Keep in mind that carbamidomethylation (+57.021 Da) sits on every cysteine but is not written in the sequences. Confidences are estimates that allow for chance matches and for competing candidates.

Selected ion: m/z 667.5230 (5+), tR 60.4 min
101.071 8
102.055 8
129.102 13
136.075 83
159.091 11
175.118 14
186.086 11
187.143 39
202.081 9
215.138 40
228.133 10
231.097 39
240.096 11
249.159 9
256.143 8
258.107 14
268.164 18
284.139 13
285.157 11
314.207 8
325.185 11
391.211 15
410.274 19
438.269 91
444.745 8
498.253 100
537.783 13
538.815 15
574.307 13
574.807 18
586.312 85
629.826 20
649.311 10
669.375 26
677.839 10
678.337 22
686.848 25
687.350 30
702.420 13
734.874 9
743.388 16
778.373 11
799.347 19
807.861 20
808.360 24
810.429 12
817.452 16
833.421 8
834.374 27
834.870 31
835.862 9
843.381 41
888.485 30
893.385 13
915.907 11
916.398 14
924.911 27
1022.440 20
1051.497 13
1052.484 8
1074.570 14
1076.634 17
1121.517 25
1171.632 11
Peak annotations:
y1: 175.118
y6: 702.420
y7: 817.452
y8: 888.485
y8++: 444.745
y9: 1074.570
y9++: 537.783
y10++: 586.312
y10+++: 391.211
y11++: 629.826
y12++: 686.848
y13++: 743.388
b2: 258.107
b13++: 807.861
b14++: 843.381
b15++: 924.911
y12-H2O++: 677.839
y12-NH3++: 678.337
y13-NH3++: 734.874
b2-H2O: 240.096
b13-NH3++: 799.347
b14-H2O++: 834.374
b14-NH3++: 834.870
b15-H2O++: 915.907
b15-NH3++: 916.398
b19-H2O++: 1121.517
a1: 101.071
internal NS: 202.081
internal LN: 228.133
internal PW-CO: 256.143
internal PW: 284.139
imm E: 102.055
imm Y: 136.075
imm W: 159.091
y12++ isotope: 687.350
b13++ isotope: 808.360
Proposed sequence: QEELKRLEENDDDAYLNSPWADNTALKR
Estimated probability: 0.90
Error: -3.7 ppm
Species: Homo sapiens
Order taken from the database: Q1-E2, E3-D13, N23-K27

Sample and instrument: This one is from Homo sapiens. Experimental condition: extract: whole proteome; method: triplex SILAC (light/medium/heavy), basic reversed-phase fractionation, Q Exactive; silac mix: light lenalidomide 1 uM, medium lenalidomide 10 uM, heavy DMSO; fraction: 20. The digesting enzyme was trypsin. Precursors were fragmented using HCD.